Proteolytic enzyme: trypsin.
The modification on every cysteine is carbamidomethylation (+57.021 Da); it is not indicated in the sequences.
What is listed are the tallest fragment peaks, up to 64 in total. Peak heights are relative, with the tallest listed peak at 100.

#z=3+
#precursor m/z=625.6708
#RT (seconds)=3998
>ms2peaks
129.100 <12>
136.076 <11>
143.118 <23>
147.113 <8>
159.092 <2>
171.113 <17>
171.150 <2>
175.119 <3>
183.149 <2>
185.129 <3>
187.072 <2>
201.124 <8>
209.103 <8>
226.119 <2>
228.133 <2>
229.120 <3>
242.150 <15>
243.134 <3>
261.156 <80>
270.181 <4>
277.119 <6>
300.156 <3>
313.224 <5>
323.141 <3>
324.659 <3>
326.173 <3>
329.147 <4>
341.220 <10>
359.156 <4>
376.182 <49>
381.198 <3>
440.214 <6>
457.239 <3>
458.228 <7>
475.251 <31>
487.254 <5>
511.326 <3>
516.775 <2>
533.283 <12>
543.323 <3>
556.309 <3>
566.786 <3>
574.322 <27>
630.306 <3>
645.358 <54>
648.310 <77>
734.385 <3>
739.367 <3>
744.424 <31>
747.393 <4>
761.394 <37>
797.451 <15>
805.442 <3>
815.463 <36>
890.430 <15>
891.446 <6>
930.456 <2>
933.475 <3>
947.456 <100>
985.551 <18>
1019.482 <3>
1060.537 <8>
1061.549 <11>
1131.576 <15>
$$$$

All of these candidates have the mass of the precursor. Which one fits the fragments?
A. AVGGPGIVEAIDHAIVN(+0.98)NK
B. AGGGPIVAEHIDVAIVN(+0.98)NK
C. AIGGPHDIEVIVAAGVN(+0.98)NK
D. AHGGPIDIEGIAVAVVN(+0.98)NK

D. The matched b and y ions number 7 for A, 4 for B, 13 for C and 19 for D.

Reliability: 0.85
Runners-up: AHGGPIDIEGIAVAVVNN(+0.98)K (prob. 0.10)
Peak assignments, taking the likeliest candidate: 947.456 = b10+ | 261.156 = y2+ | 648.310 = b7+ | 645.358 = y6+ | 376.182 = y3+ | 761.394 = b8+ | 815.463 = y8+ | 475.251 = y4+ | 744.424 = y7+ | 574.322 = y5+ | 143.118 = internal-GI-CO | 171.113 = internal-GI | 1131.576 = b12+ | 242.150 = internal-GIA | 890.430 = b9+ | 533.283 = b6+ | 1061.549 = b11+ M+1 | 341.220 = internal-GIAV | 201.124 = internal-ID-CO | 209.103 = b2+ | 1060.537 = b11+ | 147.113 = y1+ | 458.228 = y4-NH3+ | 270.181 = internal-VAV | 359.156 = y3-NH3+ | 329.147 = internal-VN(+0.98)N | 300.156 = internal-IEG | 324.659 = b7++ | 805.442 = y16++ | 457.239 = y4-H2O+ | 630.306 = b7-H2O+ | 381.198 = b8++ | 185.129 = internal-IA | 243.134 = internal-IE | 229.120 = internal-ID | 326.173 = internal-PID | 556.309 = y17+++ | 187.072 = internal-EG